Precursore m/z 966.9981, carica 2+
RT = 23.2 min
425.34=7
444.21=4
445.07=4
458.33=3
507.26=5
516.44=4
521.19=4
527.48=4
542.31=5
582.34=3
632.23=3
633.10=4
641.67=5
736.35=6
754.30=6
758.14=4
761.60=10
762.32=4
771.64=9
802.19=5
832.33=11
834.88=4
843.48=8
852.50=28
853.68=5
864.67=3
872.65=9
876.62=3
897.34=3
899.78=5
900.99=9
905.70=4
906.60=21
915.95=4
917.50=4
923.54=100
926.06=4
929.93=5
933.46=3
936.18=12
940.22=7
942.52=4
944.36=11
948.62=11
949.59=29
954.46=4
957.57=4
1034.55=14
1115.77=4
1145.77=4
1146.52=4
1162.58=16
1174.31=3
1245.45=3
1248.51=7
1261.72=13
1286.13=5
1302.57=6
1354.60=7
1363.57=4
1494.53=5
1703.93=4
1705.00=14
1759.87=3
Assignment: TKPIMTVQTTAETNQNR 99%
Chemical formula: C79H137N25O29S | Precursor error: +4.2 ppm | Share of listed intensity explained: 21% | Source protein: DUF5979 domain-containing protein (L860_05800, A0A9X5LTV4) | Location: 920-936 | Precursor neutral mass: 1931.982 Da | Order not shown by the fragments: T1-K2, P3-T6, T13-R17
Ion assignments:
y5	632.23
y6	761.60
b7	771.64
y7	832.33
y15++	852.50
y8	933.46
y9	1034.55
y10	1162.58
y11	1261.72
y15	1703.93

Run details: The sample was obtained from Cutibacterium granulosum DSM 20700. Digestion protease: trypsin. How were the spectra acquired? On Orbitrap Fusion Lumos, using CID. MS2 resolution: low (0.5 m/z tolerance).